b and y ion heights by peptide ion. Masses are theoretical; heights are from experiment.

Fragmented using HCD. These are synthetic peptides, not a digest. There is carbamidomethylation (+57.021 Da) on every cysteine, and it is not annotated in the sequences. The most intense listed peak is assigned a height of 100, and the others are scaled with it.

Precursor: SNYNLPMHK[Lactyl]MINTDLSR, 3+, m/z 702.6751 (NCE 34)
175.119 17 y1
202.082 96 b2
262.151 8 y2
353.180 1 y6^2
365.146 15 b3
375.235 43 y3
479.188 9 b4
490.262 14 y4
575.300 2 y9^2
591.310 22 y5
592.273 10 b5
643.830 65 y10^2
689.325 2 b6
705.353 67 y6
709.350 13 y11^2
757.876 100 y12^2
814.418 25 y13^2
818.437 52 y7
871.440 16 y14^2
949.477 77 y8
952.971 21 y15^2
1149.593 67 y9
1286.652 24 y10
1417.693 12 y11
1514.745 26 y12

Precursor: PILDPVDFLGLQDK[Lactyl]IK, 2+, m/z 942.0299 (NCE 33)
147.113 6 y1
211.144 100 b2
260.197 5 y2
324.228 22 b3
439.255 77 b4
460.313 15 y3
536.308 4 b5
575.340 15 y4
635.376 3 b6
703.398 20 y5
722.906 5 y12^2
750.403 7 b7
816.483 11 y6
873.504 51 y7
897.472 5 b8
986.588 22 y8
1010.556 2 b9
1067.577 2 b10
1133.656 30 y9
1180.661 2 b11
1248.683 30 y10
1308.720 1 b12
1347.752 14 y11
1423.747 1 b13
1444.805 81 y12
1559.832 22 y13
1672.916 12 y14
1786.000 1 y15

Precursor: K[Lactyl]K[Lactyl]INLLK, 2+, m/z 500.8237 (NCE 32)
147.113 100 y1
244.166 5 y4^2
260.197 29 y2
401.239 22 b2
487.324 21 y4
514.324 13 b3
600.408 26 y5
628.366 20 b4
741.451 29 b5
800.524 19 y6

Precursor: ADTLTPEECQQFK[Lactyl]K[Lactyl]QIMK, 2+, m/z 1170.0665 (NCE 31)
147.113 16 y1
187.071 5 b2
278.153 30 y2
288.119 100 b3
391.237 22 y3
401.203 22 b4
502.251 76 b5
519.296 23 y4
599.304 1 b6
719.412 46 y5
728.346 5 b7
741.876 2 y10^2
857.389 3 b8
910.922 2 b14^2
919.445 1 y13^2
919.528 25 y6
1066.597 38 y7
1134.548 2 y17^2
1194.655 11 y8
1322.714 15 y9
1837.882 5 y13

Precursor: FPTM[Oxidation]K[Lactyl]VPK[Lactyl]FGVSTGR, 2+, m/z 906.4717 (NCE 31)
175.119 23 y1
232.140 9 y2
245.128 15 b2
333.188 2 y3
420.220 12 y4
493.212 4 b4
510.777 2 y9^2
560.311 4 y10^2
576.310 9 y6
647.331 4 b10^2
693.328 9 b5
723.378 18 y7
792.396 28 b6
832.937 8 y14^2
923.495 8 y8
1020.547 100 y9
1089.565 1 b8
1119.616 21 y10
1319.732 15 y11
1466.767 1 y12
1567.815 3 y13
1664.868 5 y14

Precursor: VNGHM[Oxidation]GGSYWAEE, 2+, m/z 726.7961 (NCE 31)
136.074 100 immonium Y
148.060 80 y1
214.119 19 b2
277.103 51 y2
348.140 16 y3
408.199 21 b4
555.234 22 b5
588.748 14 b11^2
612.256 1 b6
653.269 8 b12^2
669.277 14 b7
756.309 22 b8
919.373 47 b9
1105.452 18 b10
1176.489 20 b11
1239.474 5 y11
1305.532 10 b12
1353.516 6 y12

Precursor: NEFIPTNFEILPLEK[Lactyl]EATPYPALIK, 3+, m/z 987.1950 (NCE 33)
147.113 64 y1
244.093 67 b2
260.197 25 y2
391.161 100 b3
504.245 17 b4
541.371 46 y5
702.346 30 b6
801.487 56 y7
902.535 28 y8
973.572 33 y9
1102.614 27 y10
1128.575 30 b19^2
1431.773 19 y12
1641.910 27 y14